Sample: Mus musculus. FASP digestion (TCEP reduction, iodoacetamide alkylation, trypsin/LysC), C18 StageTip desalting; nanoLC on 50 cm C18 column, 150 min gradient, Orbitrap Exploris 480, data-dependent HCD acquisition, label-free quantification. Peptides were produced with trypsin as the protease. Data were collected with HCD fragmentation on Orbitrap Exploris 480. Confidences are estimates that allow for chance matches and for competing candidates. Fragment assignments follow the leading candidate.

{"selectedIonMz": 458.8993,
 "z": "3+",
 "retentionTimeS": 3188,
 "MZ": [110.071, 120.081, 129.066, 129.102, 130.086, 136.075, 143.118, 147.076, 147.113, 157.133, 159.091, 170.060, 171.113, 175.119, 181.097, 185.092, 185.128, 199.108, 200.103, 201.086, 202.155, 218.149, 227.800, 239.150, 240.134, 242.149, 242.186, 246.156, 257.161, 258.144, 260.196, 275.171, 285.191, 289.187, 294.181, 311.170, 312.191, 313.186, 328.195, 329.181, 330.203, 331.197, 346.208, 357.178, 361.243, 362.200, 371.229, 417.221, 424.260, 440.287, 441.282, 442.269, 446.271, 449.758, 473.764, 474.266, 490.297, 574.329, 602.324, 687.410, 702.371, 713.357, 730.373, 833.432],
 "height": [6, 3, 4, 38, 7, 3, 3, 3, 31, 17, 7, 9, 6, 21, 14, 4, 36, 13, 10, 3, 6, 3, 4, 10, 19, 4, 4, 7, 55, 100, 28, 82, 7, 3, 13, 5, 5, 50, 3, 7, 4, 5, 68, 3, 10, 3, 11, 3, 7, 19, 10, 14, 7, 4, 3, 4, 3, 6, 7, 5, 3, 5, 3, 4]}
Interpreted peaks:
| m/z | ion |
|---|---|
| 258.144 | y2-NH3 |
| 275.171 | y2 |
| 257.161 | y2-H2O |
| 129.102 | y1-H2O |
| 147.113 | y1 |
| 130.086 | y1-NH3 |
| 833.432 | y7 |
| 417.221 | y7++ |
| 473.764 | y8++ |
| 362.200 | y3 |
| 490.297 | y4 |
Shortlist: {"NNEALDDLKSQK": "99%"}
Modifications: none
Chemical formula: C56H95N17O23
Monoisotopic mass: 1373.6787 Da
Mass error: -1.9 ppm
Explained intensity: 38%
From protein: Endoplasmic reticulum junction formation protein lunapark (Lnpk, Q7TQ95)
Position in protein: 105-116
Species: Mus musculus